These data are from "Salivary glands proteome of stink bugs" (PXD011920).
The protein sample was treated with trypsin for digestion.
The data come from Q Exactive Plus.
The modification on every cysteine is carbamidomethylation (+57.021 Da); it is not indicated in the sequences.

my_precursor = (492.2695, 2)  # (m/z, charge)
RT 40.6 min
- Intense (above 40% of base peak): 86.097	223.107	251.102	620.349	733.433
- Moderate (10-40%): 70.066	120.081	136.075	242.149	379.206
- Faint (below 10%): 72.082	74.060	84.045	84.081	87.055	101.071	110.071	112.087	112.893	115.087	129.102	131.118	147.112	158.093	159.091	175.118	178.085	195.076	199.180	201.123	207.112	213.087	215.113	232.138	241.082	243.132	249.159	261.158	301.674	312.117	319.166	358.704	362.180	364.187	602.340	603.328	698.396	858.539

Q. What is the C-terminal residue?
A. R, arginine.

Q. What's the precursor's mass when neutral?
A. 982.524 Da = 2 × (m/z − 1.00728).

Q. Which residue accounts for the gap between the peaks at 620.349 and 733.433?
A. For a gap of 113.084, the match is leucine or isoleucine (L/I), with residue mass 113.084.

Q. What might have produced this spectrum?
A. {"SYLQLFGR": "fairly high"}

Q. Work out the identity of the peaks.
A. 175.118 = y1, 232.138 = y2, 379.206 = y3, 620.349 = y5, 733.433 = y6, 251.102 = b2, 364.187 = b3, 158.093 = y1-NH3, 215.113 = y2-NH3, 362.180 = y3-NH3, 603.328 = y5-NH3, 358.704 = y6-NH3^2, 223.107 = a2, 242.149 = internal-LQ, 261.158 = internal-LF, 84.045 = imm(Q-NH3), 86.097 = imm(L/I), 101.071 = imm(Q), 112.087 = imm(R-NH3), 120.081 = imm(F), 136.075 = imm(Y)